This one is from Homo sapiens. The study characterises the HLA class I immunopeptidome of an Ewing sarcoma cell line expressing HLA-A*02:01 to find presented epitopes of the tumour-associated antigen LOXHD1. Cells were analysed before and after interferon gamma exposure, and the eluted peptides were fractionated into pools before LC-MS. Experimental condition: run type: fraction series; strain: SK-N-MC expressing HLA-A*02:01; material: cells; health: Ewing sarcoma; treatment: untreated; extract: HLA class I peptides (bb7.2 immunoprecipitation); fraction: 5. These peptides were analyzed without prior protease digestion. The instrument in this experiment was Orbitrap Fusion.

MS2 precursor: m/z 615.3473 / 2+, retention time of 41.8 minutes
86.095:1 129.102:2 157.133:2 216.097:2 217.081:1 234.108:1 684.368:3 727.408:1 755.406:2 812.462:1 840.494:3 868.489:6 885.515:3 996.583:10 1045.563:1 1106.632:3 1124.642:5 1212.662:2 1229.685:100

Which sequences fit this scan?
ALLDRDALKQS
Confidence in the match: 99%

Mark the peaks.
L/I immonium 86.095
a2 157.133
y2-H2O 216.097
y2-NH3 217.081
y2 234.108
b6 684.368
a7 727.408
b7 755.406
a8 840.494
b8 868.489
b9 996.583
y9 1045.563
b10-H2O 1106.632
b10 1124.642
parent 1229.685

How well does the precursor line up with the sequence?
Expected m/z 615.3461; deviation +2.0 ppm.

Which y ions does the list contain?
y2 and y9.

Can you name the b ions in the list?
b6, b7, b8, b9 and b10.

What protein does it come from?
Protocadherin gamma-A1 (PCDHGA1, Q9Y5H4), residues 631 to 641; it is shared, with other genes numbering 10.